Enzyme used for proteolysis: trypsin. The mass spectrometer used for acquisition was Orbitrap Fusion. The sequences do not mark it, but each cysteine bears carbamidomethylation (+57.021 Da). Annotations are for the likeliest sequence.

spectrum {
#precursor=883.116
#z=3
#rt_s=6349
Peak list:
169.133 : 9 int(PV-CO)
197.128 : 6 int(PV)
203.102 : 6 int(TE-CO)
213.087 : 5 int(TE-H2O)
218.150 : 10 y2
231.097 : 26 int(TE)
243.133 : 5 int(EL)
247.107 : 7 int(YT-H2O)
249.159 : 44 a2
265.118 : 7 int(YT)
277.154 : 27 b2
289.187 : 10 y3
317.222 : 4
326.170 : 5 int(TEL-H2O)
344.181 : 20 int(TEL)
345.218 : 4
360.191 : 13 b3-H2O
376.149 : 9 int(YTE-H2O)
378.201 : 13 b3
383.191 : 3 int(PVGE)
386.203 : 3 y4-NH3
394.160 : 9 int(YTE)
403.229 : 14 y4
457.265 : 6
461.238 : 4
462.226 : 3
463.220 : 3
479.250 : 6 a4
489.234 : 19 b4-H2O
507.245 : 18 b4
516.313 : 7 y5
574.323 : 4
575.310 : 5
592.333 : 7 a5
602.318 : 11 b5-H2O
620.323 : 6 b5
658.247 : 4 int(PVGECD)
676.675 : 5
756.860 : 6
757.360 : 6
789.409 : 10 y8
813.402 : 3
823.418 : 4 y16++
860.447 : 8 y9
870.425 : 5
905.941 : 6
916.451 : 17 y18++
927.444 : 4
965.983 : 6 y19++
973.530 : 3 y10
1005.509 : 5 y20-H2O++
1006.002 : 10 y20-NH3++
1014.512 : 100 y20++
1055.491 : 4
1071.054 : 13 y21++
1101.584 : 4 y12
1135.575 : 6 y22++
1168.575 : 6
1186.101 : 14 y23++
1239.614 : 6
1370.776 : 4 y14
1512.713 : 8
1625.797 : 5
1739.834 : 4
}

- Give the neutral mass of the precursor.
  Result 2646.326 Da; calc: (m/z − 1.00728) × 3.

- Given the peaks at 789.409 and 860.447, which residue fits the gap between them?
  The interval measures 71.038 and matches alanine (A), residue mass 71.037.

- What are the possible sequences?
  1. LYTELPVGECDRLGALAGSEINAAK, 99%

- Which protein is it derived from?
  Tyrosine--tRNA ligase (tyrS, Q5LQK5, Ruegeria pomeroyi), residues 277 to 301.

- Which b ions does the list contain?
  b2, b3, b4 and b5.